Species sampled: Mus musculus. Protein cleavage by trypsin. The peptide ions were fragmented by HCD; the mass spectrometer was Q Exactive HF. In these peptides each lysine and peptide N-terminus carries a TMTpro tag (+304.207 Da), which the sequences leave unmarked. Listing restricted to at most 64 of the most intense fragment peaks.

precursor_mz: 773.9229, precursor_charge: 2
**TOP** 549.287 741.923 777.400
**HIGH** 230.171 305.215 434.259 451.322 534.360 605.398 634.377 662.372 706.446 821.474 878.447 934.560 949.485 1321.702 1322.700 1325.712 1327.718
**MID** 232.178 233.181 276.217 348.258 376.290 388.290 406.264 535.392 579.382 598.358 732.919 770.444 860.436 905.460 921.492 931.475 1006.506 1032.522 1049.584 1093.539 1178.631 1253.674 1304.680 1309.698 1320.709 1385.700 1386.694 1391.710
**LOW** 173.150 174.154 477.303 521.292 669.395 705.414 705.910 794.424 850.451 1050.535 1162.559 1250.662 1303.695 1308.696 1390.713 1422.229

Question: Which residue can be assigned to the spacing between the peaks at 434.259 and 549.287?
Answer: Gap 115.028: aspartate (D), residue mass 115.027.

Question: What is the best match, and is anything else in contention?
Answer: EDIDTAM(+15.99)K [99%]

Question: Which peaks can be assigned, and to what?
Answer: tag ion (305.215), a(1) (406.264), b(1) (434.259), y(1) (451.322), a(2) (521.292), y(2)-CH4SO (534.360), b(2) (549.287), y(2) (598.358), y(3)-CH4SO (605.398), a(3) (634.377), b(3) (662.372), y(3) (669.395), y(4)-CH4SO (706.446), parent-CH4SO^2 (741.923), y(4) (770.444), b(4) (777.400), y(5)-CH4SO (821.474), a(5) (850.451), b(5)-H2O (860.436), b(5) (878.447), a(6) (921.492), b(6)-H2O (931.475), y(6)-CH4SO (934.560), b(6) (949.485), b(7)-CH4SO (1032.522), y(7)-CH4SO (1049.584)